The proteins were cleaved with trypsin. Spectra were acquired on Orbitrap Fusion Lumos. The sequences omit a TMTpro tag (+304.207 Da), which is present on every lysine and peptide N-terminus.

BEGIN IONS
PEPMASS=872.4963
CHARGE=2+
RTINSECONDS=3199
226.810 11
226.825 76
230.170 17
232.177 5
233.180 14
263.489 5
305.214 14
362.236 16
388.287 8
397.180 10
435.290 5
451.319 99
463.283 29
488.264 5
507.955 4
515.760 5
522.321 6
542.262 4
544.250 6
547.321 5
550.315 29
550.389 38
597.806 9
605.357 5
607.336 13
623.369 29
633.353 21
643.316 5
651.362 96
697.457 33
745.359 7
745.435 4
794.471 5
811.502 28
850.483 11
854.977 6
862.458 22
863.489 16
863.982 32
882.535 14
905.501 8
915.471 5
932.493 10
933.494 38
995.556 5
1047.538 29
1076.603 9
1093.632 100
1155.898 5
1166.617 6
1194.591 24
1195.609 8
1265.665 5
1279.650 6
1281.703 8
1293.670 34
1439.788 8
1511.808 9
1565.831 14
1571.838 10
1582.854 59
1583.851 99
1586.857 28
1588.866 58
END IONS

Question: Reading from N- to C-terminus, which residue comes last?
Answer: K (lysine).

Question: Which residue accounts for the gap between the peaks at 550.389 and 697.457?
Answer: A difference of 147.068 is observed; it matches phenylalanine (F), residue mass 147.068.

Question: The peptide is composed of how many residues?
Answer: The peptide has 11 residues.

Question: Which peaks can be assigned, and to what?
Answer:
451.319 → y1 +K
550.389 → y2 +V
697.457 → y3 +F
811.502 → y4 +N
882.535 → y5 +A
1093.632 → y7 +PN
547.321 → y7++
1281.703 → y9 +ST
362.236 → b1 +G
463.283 → b2 +T
550.315 → b3 +S
651.362 → b4 +T
862.458 → b6 +PN
933.494 → b7 +A
1047.538 → b8 +N
1293.670 → b10 +FV
794.471 → y4-NH3
1076.603 → y7-NH3
633.353 → b4-H2O
435.290 → a2
522.321 → a3
623.369 → a4
905.501 → a7
863.489 → precursor-H2O++
863.982 → precursor-NH3++
397.180 → internal PNAN
544.250 → internal PNANF
643.316 → internal PNANFV
305.214 → whole tag

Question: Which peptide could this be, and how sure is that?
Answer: GTSTPNANFVK
Conf.: very high